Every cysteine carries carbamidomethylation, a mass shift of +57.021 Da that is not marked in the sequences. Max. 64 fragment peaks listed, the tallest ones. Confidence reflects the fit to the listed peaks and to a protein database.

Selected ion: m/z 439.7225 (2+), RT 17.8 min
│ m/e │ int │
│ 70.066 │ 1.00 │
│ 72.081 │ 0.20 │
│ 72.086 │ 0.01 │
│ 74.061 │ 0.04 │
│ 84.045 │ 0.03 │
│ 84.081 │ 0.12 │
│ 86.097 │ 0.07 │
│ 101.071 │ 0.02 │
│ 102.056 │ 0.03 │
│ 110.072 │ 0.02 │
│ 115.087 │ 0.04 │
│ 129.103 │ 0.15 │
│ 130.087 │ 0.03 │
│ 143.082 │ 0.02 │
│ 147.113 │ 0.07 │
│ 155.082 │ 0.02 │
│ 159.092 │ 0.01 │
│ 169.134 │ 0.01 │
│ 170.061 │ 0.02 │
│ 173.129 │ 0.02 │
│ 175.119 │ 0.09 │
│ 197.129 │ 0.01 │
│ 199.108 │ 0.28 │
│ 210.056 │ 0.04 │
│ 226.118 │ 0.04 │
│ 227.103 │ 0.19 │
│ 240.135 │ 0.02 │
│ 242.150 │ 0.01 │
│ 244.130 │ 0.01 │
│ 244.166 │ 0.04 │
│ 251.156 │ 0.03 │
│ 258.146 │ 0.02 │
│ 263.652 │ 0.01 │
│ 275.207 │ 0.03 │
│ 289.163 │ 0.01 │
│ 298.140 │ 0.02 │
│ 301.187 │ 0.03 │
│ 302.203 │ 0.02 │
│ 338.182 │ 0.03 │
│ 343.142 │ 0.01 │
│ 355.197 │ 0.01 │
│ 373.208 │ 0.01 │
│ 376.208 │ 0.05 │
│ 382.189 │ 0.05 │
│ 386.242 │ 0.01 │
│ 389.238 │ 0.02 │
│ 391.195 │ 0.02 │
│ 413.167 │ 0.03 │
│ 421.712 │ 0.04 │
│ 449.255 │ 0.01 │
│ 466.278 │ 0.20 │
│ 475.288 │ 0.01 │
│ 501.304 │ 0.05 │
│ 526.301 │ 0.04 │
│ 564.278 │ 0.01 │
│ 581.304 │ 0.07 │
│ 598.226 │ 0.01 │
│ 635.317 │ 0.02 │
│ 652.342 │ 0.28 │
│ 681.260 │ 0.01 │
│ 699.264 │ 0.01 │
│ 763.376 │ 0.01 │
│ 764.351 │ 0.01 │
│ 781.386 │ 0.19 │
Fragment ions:
immonium P 70.066
a2 199.108
y5 652.342
y3 466.278
b2 227.103
y6 781.386
immonium K-NH3 84.081
y1 175.119
y4 581.304
y6-H2O++ 382.189
y2 338.182
immonium E 102.056
b4 413.167
immonium E-H2O 84.045
b3 298.140
y5-NH3 635.317
y6++ 391.195
y6-NH3 764.351
y6-H2O 763.376
y4-NH3 564.278
y3-NH3 449.255
internal DK 244.130
Rank 1: PEADKYR
Estimated probability: 99%
Modified residues: none
Molecular formula: C38H59N11O13
Mass error: +1.2 ppm
Explained intensity: 67%
Cleavages seen: 6 of 6
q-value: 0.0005
Observed mass: 877.430 Da
Peptide ends: one end was not made by the enzyme

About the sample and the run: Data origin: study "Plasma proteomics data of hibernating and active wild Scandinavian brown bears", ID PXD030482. Taxonomy: Ursus arctos arctos. Conditions of this sample: material: blood plasma (EDTA); extract: 50K MWCO filter permeate. Digestion protease: trypsin. Fragmentation: HCD; instrument: Q Exactive HF.